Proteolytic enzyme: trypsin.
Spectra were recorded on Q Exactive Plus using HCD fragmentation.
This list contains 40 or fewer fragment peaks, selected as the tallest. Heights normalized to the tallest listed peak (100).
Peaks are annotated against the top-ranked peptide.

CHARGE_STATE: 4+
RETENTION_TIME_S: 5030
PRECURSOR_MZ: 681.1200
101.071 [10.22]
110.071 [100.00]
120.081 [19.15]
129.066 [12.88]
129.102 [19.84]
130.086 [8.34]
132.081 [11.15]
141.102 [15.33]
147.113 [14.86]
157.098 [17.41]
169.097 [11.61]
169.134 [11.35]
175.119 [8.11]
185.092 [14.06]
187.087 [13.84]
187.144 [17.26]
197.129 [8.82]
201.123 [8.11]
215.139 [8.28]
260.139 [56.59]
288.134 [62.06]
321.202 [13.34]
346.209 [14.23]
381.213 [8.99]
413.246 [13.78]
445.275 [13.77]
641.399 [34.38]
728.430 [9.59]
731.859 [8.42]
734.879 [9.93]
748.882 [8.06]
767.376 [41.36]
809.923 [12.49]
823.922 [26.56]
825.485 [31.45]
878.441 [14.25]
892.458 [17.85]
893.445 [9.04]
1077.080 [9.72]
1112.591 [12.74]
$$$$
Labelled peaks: immonium H (110.071) | b2 (288.134) | a2 (260.139) | y6 (641.399) | y8 (825.485) | y1-H2O (129.102) | b16++ (892.458) | internal-PS-CO (157.098) | internal-PA-CO (141.102) | y1 (147.113) | y3 (346.209) | internal-PS (185.092) | y8++ (413.246) | y4 (445.275) | y6++ (321.202) | internal-AG (129.066) | y21++ (1112.591) | internal-PA (169.097) | internal-PV-CO (169.134) | immonium Q (101.071) | y20++ (1077.080) | y7 (728.430) | internal-PSPV (381.213) | internal-PV (197.129) | y1-NH3 (130.086)
Match: TWLPAGEALLQMIAIHLPSPVVAQK and a potassium ion in place of a proton (+37.956 Da), position not fixed by the fragments (prob. 40%)
Precursor neutral mass: 2720.451 Da